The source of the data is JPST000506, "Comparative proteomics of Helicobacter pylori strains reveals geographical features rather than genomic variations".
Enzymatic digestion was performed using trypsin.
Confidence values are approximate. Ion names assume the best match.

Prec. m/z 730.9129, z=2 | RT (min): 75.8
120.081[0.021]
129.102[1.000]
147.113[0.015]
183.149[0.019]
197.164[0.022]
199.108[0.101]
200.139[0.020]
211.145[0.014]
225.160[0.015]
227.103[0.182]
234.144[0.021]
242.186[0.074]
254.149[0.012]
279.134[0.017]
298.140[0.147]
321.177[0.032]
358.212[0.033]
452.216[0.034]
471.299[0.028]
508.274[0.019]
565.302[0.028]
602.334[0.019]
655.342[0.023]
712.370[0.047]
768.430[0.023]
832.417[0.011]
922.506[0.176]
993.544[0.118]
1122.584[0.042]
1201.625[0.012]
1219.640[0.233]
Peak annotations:
* 147.113 = y1
* 234.144 = y2
* 321.177 = y3
* 452.216 = y4
* 565.302 = y5
* 712.370 = y6
* 922.506 = y8
* 993.544 = y9
* 1122.584 = y10
* 1219.640 = y11
* 242.186 = b2
* 129.102 = y1-H2O
* 1201.625 = y11-H2O
* 225.160 = b2-NH3
* 298.140 = int PEA
* 358.212 = int PIF
* 471.299 = int PIFL
* 508.274 = int PEAPI
* 602.334 = int PIFLM
* 655.342 = int PEAPIF
* 120.081 = imm F
Candidate sequences:
- LKPEAPIFLMSSK - 99%
Modifications: none | Formula: C68H113N15O18S | Precursor mass error: +0.3 ppm | Intensity explained: 84% | Cleavages seen: 10 of 12 | Protein: Hydrogenase/urease maturation factor HypB (hypB, O25560) | Species: Helicobacter pylori | Order taken from the database: L1-K2, P6-I7